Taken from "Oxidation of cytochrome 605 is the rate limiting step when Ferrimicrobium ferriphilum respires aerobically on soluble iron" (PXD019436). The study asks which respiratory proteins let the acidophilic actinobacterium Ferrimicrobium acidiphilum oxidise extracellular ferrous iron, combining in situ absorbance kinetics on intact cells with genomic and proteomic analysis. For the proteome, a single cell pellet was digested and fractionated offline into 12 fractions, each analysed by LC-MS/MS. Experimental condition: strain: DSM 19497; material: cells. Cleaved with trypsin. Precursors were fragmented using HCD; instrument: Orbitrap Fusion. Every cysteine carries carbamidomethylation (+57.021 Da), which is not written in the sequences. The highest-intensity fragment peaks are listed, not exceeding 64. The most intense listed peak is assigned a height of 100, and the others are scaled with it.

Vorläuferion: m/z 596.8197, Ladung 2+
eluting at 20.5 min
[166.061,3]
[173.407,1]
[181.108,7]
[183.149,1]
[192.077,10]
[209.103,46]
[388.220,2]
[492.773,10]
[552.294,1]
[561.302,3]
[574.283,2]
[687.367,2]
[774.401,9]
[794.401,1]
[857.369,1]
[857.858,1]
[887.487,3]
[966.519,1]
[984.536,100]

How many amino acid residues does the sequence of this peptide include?
The peptide is 12 residues long.

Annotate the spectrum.
388.220 (y4), 574.283 (y6 +GE), 687.367 (y7 +L), 774.401 (y8 +S), 887.487 (y9 +I), 984.536 (y10 +P), 492.773 (y10^2), 561.302 (y11^2 +H), 209.103 (b2 +AH), 966.519 (y10-H2O), 552.294 (y11-H2O^2), 181.108 (a2)

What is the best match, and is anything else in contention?
AHPISLGESGPK (confidence 99%)

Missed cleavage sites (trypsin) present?
Missed cleavages: none.

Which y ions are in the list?
y4, y6, y7, y8, y9, y10 and y11.